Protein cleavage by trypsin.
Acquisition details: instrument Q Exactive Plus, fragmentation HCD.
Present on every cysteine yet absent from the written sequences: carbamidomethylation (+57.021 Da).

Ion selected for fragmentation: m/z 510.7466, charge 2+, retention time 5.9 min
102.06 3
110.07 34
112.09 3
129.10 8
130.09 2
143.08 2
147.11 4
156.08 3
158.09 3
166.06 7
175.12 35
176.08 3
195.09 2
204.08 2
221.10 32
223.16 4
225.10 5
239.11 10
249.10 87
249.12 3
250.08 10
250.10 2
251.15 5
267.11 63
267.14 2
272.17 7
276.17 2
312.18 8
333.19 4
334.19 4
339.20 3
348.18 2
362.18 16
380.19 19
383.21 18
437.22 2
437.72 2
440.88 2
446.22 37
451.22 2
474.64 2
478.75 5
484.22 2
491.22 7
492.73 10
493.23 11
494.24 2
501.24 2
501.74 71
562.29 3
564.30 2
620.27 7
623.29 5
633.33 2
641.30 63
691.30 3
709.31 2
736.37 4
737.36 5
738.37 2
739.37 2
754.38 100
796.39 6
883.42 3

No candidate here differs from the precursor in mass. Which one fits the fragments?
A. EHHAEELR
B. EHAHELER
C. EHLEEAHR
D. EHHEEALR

Candidate C. Matched b and y ions by option: 4 for A, 4 for B, 9 for C and 4 for D.

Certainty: secure, 99%
Peak assignments:
754.38 y6
249.10 b2-H2O
501.74 p-H2O++
267.11 b2
641.30 y5
446.22 y7++
175.12 y1
110.07 imm(H)
380.19 b3
383.21 y3
362.18 b3-H2O
239.11 a2
312.18 y2
491.22 b4-H2O
620.27 b5-H2O
251.15 int HL
737.36 y6-NH3
623.29 y5-H2O
223.16 int HL-CO
736.37 y6-H2O
102.06 a1
112.09 imm(R-NH3)
691.30 b6-H2O
158.09 y1-NH3
494.24 y4-H2O
709.31 b6
437.72 y7-NH3++